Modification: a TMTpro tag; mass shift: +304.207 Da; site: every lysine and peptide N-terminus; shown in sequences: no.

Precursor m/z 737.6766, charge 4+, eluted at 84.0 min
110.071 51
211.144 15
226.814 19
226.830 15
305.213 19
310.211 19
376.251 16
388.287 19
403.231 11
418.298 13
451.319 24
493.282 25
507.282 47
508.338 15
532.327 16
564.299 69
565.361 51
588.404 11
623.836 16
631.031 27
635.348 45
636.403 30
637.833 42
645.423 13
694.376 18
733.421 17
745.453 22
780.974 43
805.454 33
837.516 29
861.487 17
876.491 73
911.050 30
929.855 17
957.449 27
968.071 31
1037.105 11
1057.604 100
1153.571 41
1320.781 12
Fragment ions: y(4) at 532.327 | y(7) at 861.487 | y(9) at 1057.604 | y(10)++ at 745.453 | y(11)++ at 780.974 | y(12)++ at 837.516 | y(13)++ at 911.050 | y(14)++ at 968.071 | b(1) at 376.251 | b(3) at 635.348 | b(5) at 805.454 | b(6) at 876.491 | b(8)++ at 564.299 | b(9)++ at 637.833 | b(10)++ at 694.376 | b(12)+++ at 631.031 | prec-NH3++++ at 733.421 | immonium H at 110.071 | whole tag at 305.213
Peptide matches:
1. AMQLGAHNFIAKPVTVEMILR: 99%
Backbone bonds with an ion: 12 of 20
Organism: Bdellovibrio bacteriovorus
Neutral mass: 2946.677 Da

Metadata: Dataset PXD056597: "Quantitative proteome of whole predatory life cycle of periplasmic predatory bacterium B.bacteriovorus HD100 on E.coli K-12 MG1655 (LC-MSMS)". Sample species: Bdellovibrio bacteriovorus HD100. Recorded for this sample: strain: HD100 and K-12 MG1655; material: cell pellet; genotype: wild type; medium: Ca/HEPES buffer. Digested with trypsin. What were the spectra measured on? Orbitrap Fusion Lumos.